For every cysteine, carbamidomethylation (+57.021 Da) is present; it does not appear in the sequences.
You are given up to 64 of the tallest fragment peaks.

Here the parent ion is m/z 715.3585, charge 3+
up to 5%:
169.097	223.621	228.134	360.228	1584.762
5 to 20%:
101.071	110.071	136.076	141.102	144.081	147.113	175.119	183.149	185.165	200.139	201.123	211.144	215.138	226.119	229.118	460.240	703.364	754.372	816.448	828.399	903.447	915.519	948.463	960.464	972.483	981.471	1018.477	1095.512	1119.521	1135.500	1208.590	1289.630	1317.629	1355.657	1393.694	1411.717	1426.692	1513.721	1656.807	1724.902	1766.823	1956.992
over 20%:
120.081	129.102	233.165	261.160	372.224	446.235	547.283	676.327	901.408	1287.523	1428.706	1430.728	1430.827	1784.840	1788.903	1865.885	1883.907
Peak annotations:
  110.07 immonium H
  120.08 immonium F
  175.12 y1
  200.14 internal-NL-CO
  201.12 internal-VE-CO
  215.14 internal-LT
  223.62 y4^2+
  228.13 internal-NL
  229.12 internal-VE
  233.17 a2
  261.16 b2
  360.23 b3
  446.24 y4
  547.28 y5
  676.33 y6
  828.40 y16^2+
  903.45 y8
  1018.48 y9
  1119.52 y10
  1289.63 y12
  1355.66 b13
  1426.69 y13
  1513.72 y14
  1584.76 y15
  1766.82 y17-H2O
  1784.84 y17
  1865.89 b18-NH3
  1883.91 y18
Interpretation: FIVEAASHGLTDNLETPSSR (99%)
Modifications: none | Chemical formula: C92H146N26O33 | Theoretical neutral mass: 2143.0546 Da | Intensity explained: 51% | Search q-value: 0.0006 | Observed mass: 2143.054 Da | Order taken from the database: F1-I2, G9-L10, P17-S19

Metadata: Source species: Nicotiana benthamiana. Sample conditions: material: leaf nuclear fractions and isolated Cajal bodies; extract: fluorescence-activated sorted nuclei and particles, crosslink reversed; method: label-free, Orbitrap Exploris 480, top20 HCD; pooled peak list. Proteins were subjected to digestion with trypsin. These are deconvoluted peaks, so an ion of higher charge, the precursor included, can appear at its 1+ m/z.